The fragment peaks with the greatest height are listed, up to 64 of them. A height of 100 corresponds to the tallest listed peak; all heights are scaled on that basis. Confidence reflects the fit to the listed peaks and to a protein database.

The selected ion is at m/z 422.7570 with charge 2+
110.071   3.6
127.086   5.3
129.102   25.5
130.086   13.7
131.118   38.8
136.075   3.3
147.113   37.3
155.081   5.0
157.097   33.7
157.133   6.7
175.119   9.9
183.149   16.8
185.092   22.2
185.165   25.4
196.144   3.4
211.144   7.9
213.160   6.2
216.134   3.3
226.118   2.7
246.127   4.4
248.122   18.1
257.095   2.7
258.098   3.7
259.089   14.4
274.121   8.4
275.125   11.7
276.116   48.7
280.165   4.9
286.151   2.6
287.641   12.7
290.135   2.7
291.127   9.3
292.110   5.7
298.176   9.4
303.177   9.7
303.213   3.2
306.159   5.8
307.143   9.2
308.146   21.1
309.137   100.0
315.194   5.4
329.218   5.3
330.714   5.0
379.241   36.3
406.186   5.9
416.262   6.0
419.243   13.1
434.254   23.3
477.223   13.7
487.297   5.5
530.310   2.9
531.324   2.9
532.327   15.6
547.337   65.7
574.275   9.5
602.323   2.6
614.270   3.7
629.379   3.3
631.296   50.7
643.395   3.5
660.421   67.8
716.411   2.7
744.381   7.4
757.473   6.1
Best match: SPLLMRK
Chance of being right: 99%
Mods: none
Error: -0.7 ppm
Explained intensity: 38%
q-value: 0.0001
Protein match: Titin (TTN, Q8WZ42)
Residues: 323-329
Neutral mass: 843.499 Da
Residues whose order the peaks leave open: none
Peak labels: y1 +K (147.113), y2 +R (303.213), y3 +M (434.254), y4 +L (547.337), y5 +L (660.421), y5++ (330.714), y6 +P (757.473), y6++ (379.241), b2 +SP (185.092), b3 +L (298.176), y1-H2O (129.102), y1-NH3 (130.086), y4-NH3 (530.310), y5-NH3 (643.395), b3-H2O (280.165), a2 (157.097)

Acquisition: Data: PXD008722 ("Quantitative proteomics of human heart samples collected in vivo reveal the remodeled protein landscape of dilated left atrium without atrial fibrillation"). The sample under study is from Homo sapiens. Experimental condition: material: right atrium biopsy; clinical group: mitral valve regurgitation; fraction: 12. The protease used was trypsin. Fragment spectra were generated by HCD and measured on Q Exactive.